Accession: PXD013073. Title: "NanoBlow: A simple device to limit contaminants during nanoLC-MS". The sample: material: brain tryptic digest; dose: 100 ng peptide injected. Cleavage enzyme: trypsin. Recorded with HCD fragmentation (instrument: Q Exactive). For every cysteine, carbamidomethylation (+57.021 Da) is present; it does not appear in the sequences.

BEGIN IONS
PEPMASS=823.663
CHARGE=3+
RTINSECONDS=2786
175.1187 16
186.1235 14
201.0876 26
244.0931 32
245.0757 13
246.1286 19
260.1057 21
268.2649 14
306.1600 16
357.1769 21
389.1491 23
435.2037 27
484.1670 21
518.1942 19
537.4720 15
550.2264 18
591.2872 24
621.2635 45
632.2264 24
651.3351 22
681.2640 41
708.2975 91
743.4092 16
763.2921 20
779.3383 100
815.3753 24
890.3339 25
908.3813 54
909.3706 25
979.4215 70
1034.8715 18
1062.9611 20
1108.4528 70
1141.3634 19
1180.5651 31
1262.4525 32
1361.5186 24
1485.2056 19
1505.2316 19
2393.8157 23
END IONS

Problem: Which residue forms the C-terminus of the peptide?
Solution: That is arginine (R).

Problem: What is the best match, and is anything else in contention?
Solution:
1. MQEEDQEEDQVEAEASADEMR | high, 99%

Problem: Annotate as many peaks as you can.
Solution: [(175.1187, "y1+"), (306.1600, "y2+"), (435.2037, "y3+"), (550.2264, "y4+"), (621.2635, "y5+"), (708.2975, "y6+"), (779.3383, "y7+"), (908.3813, "y8+"), (979.4215, "y9+"), (1108.4528, "y10+"), (260.1057, "b2+"), (389.1491, "b3+"), (518.1942, "b4+"), (890.3339, "b7+"), (1262.4525, "b10+"), (1361.5186, "b11+"), (201.0876, "internal EA"), (244.0931, "internal DQ"), (245.0757, "internal ED"), (357.1769, "internal QVE")]

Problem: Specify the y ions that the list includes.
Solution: y1, y2, y3, y4, y5, y6, y7, y8, y9 and y10.

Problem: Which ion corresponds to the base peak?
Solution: The annotation at m/z 779.3383 is y7+, which stands for the last 7 residues (ASADEMR), charge 1+.